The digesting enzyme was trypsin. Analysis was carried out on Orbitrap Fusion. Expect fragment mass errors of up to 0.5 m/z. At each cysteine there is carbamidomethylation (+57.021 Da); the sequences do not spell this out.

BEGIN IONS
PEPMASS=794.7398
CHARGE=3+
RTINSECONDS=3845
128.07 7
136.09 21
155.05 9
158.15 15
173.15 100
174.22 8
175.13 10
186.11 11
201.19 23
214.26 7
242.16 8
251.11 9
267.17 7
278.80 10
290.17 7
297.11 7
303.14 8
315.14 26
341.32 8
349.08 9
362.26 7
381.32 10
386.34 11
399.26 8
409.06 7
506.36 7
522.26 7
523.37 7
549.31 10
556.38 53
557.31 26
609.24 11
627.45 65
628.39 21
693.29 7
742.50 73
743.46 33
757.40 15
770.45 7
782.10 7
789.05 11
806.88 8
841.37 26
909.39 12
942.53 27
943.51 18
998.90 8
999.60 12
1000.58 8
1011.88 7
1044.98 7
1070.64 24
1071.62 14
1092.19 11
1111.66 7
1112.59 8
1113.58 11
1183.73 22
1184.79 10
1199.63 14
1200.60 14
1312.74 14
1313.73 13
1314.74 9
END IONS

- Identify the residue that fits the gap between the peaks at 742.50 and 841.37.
  The step is 98.87; valine (V) has residue mass 99.07 and matches it.

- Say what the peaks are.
  175.13,y1 +R
303.14,y3 +AG
556.38,y6 +PGV
278.80,y6++
627.45,y7 +A
742.50,y8 +D
841.37,y9 +V
942.53,y10 +T
1183.73,y12 +IQ
782.10,y15++ +HLE
201.19,b2 +TV
315.14,b3 +N
386.34,b4 +A
549.31,b5 +Y
1199.63,b11
214.26,y2-H2O
173.15,a2
158.15,y1-NH3 or b3++
1070.64,y11 or b10
1312.74,y13 or b12
789.05,prec-H2O+++
136.09,imm Y
628.39,y7 isotope
743.46,y8 isotope
943.51,y10 isotope
1184.79,y12 isotope

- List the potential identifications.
  TVNAYAAEHLEIQTVDAPGVAGR 99%

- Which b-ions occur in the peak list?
  b2, b3, b4, b5 and b11.

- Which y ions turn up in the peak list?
  y1, y3, y6, y7, y8, y9, y10, y12 and y15.

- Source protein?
  Histidinol dehydrogenase (hisD, A0QX81), residues 335 to 357.